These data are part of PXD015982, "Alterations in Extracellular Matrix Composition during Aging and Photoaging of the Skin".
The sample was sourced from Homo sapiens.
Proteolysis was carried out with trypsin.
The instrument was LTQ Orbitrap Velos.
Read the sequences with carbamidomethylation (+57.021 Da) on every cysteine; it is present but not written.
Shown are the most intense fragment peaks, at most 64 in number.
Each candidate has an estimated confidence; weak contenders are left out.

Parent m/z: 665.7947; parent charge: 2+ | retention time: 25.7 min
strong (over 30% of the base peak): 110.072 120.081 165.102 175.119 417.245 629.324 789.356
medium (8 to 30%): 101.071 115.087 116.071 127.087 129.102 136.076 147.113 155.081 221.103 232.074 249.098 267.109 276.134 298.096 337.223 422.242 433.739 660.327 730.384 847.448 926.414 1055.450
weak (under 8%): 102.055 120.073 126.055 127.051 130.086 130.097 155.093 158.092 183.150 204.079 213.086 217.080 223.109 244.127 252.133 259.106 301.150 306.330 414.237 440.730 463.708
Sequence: FQEHCPDLER
Match probability: 0.99
Other contenders: nothing close
Mods: only the fixed ones; Formula: C56H83N17O19S; Calculated mass: 1329.5772 Da; Mass error: -1.8 ppm; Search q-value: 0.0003; Organism: Homo sapiens; Observed mass: 1329.575 Da
Peak identities:
imm. Q	101.071
imm. E	102.055
imm. H	110.072
imm. F	120.081
y1-NH3	158.092
y1	175.119
PD internal	213.086
EH-H2O internal	249.098
b2-NH3	259.106
EH internal	267.109
b2	276.134
HC internal	298.096
y3	417.245
y7++	463.708
y5	629.324
y6	789.356
y7	926.414
y8	1055.450